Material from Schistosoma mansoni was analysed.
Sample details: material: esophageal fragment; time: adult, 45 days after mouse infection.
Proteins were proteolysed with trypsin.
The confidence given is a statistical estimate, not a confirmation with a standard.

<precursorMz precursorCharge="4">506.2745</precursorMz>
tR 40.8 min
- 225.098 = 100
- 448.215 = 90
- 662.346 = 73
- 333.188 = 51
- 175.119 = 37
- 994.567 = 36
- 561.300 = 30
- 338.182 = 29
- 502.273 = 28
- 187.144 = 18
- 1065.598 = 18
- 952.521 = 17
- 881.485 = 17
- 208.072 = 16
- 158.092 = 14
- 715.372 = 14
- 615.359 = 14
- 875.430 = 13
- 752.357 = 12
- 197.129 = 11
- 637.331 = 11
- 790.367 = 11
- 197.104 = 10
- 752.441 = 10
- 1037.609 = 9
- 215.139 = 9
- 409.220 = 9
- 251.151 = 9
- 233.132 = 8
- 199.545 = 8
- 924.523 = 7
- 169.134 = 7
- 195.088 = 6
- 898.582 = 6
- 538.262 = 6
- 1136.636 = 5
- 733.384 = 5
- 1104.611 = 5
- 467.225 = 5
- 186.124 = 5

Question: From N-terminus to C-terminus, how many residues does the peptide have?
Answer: The peptide is 19 residues long.

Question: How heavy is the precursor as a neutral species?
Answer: A neutral mass of 2021.069 Da follows from (m/z − 1.00728) × 4.

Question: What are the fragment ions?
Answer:
175.119 y1
333.188 y3
448.215 y4
561.300 y5
662.346 y6
733.384 y7
225.098 b2
338.182 b3
467.225 b4
538.262 b5
637.331 b6
1104.611 b10
158.092 y1-NH3
715.372 y7-H2O
197.104 a2
187.144 int TL-CO
197.129 int TL-H2O
215.139 int TL
251.151 int HL

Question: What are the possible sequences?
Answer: SHLEAVRPTLNAATLDSAR - 99%

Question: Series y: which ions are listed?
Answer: y1, y3, y4, y5, y6 and y7.

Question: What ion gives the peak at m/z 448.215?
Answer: m/z 448.215 corresponds to y4, i.e. the last 4 residues (DSAR), charge 1+.

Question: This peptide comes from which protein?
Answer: 26S proteasome non-ATPase regulatory subunit 2 (A0A3Q0KB89), residues 355 to 373; number of other genes with the same peptide: 1.

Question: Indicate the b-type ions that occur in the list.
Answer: b2, b3, b4, b5, b6 and b10.